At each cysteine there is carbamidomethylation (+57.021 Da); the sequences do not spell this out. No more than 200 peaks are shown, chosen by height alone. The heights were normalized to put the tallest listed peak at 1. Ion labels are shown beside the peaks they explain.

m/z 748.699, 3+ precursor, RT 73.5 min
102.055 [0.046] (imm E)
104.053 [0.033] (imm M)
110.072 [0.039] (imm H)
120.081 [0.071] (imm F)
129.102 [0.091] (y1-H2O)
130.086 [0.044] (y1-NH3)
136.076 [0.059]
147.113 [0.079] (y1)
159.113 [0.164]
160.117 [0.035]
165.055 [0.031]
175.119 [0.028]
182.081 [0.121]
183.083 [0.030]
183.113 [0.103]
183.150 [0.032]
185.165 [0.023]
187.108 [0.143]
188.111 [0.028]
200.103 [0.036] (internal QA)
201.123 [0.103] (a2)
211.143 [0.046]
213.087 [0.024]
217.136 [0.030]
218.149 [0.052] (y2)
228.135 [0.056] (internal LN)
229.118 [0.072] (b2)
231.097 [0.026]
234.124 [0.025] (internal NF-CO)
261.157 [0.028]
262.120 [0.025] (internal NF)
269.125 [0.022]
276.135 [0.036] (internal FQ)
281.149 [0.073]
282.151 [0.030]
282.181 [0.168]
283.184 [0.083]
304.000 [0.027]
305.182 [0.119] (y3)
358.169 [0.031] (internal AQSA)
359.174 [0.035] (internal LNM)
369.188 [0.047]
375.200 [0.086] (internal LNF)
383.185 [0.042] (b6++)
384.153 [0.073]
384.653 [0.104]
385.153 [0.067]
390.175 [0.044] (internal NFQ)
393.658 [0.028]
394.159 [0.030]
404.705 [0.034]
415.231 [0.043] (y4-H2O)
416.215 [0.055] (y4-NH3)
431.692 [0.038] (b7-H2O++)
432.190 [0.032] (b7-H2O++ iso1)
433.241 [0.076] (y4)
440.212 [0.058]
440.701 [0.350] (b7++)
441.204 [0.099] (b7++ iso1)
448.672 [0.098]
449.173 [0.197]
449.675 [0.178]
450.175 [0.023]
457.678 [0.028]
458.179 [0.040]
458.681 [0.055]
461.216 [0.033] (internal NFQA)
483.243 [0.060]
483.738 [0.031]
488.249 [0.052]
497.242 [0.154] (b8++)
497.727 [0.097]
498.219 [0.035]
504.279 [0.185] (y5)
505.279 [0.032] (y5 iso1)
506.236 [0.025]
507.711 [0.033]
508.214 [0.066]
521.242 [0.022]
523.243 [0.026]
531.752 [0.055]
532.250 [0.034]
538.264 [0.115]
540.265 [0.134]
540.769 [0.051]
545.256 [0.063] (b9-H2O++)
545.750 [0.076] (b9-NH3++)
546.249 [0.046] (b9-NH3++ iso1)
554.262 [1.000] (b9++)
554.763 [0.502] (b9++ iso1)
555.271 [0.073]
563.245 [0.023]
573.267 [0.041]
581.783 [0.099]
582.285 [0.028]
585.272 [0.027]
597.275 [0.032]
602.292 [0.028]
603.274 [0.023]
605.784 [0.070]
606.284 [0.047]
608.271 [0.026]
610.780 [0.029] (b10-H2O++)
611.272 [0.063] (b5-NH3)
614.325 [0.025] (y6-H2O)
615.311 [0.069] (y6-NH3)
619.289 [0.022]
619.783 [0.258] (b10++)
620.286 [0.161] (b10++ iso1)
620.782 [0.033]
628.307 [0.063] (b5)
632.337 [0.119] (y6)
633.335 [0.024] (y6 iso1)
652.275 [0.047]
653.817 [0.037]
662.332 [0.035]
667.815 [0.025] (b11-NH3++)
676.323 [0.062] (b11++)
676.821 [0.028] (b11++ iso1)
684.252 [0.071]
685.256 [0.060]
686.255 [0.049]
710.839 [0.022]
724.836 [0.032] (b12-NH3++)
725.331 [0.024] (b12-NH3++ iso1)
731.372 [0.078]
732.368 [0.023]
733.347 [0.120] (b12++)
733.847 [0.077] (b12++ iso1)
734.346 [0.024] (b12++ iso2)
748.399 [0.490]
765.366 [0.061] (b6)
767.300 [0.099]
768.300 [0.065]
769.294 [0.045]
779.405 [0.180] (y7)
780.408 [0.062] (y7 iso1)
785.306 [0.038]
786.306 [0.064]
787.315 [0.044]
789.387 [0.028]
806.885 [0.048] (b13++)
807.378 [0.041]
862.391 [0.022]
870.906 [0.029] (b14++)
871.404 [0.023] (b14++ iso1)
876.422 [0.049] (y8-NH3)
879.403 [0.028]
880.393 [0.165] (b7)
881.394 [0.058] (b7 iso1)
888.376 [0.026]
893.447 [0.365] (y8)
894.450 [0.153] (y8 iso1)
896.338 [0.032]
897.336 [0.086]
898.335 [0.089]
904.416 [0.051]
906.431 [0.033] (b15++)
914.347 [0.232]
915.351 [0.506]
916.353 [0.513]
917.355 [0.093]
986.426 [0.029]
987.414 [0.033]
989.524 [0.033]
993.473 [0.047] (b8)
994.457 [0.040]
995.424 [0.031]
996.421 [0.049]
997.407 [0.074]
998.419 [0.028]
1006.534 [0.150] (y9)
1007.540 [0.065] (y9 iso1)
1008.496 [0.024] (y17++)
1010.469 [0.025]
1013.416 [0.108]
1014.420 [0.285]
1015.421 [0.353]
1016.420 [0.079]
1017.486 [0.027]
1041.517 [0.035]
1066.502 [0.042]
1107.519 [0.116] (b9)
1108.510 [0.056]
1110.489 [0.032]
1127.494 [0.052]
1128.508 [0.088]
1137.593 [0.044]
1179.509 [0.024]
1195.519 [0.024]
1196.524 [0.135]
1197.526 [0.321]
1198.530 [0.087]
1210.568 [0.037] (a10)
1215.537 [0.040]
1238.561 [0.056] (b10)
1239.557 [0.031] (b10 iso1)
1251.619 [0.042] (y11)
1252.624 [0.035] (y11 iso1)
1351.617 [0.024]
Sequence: LDENRHDLNMLNFQAQSAK, secure, 99%
Explained intensity: 44% | Backbone bonds with an ion: 15 of 18 | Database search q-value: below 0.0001 | Protein: Outer membrane efflux protein (tolC, A0AAI8MLS8) | Residues: 267-285 | Observed mass: 2243.075 Da

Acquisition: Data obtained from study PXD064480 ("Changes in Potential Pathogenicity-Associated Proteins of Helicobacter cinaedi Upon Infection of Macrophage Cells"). Sample from Helicobacter cinaedi CCUG 18818 = ATCC BAA-847. The sample: strain: ATCC BAA-847. The enzyme used for digestion was trypsin. Measurements were performed with Q Exactive HF as the instrument.